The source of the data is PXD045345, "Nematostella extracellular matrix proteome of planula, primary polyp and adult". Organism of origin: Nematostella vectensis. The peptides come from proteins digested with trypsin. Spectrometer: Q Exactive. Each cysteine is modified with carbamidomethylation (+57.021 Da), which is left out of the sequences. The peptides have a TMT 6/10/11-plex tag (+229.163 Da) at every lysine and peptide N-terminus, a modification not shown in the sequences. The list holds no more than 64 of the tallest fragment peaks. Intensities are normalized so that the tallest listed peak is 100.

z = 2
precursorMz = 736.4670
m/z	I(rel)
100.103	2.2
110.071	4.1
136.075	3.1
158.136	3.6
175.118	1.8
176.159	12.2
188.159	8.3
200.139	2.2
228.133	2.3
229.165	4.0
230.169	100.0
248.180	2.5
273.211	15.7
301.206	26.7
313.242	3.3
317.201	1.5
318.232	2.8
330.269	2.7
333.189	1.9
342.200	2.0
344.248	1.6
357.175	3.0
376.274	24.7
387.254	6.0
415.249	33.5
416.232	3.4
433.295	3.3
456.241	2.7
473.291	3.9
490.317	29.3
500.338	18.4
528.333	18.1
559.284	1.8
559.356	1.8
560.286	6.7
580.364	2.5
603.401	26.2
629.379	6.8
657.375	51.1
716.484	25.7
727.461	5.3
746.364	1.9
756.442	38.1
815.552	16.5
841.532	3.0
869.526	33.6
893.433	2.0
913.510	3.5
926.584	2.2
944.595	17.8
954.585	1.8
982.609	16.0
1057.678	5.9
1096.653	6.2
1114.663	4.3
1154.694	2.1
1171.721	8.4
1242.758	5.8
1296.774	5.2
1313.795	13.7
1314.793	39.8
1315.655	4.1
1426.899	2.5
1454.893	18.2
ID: ANIEVLLNK (confidence 99%)
Chemical formula: C61[13C]8H120N14[15N]2O18 | Error: +1.3 ppm | Explained intensity: 76% | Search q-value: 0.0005 | Taxon: Nematostella vectensis | Measured neutral mass: 1470.919 Da | Order not shown by the fragments: none
Ion assignments: internal NI-CO (200.139) | internal NI (228.133) | whole tag (230.169) | a_1 (273.211) | b_1 (301.206) | internal IEV (342.200) | internal NIE (357.175) | y_1 (376.274) | a_2 (387.254) | b_2 (415.249) | internal NIEV (456.241) | y_2-NH3 (473.291) | y_2 (490.317) | a_3 (500.338) | b_3 (528.333) | y_3 (603.401) | a_4 (629.379) | b_4 (657.375) | y_4 (716.484) | prec-H2O^2 (727.461) | b_5 (756.442) | y_5 (815.552) | a_6 (841.532) | b_6 (869.526) | y_6-H2O (926.584) | y_6 (944.595) | b_7 (982.609) | y_7 (1057.678) | b_8 (1096.653) | y_8-NH3 (1154.694) | y_8 (1171.721)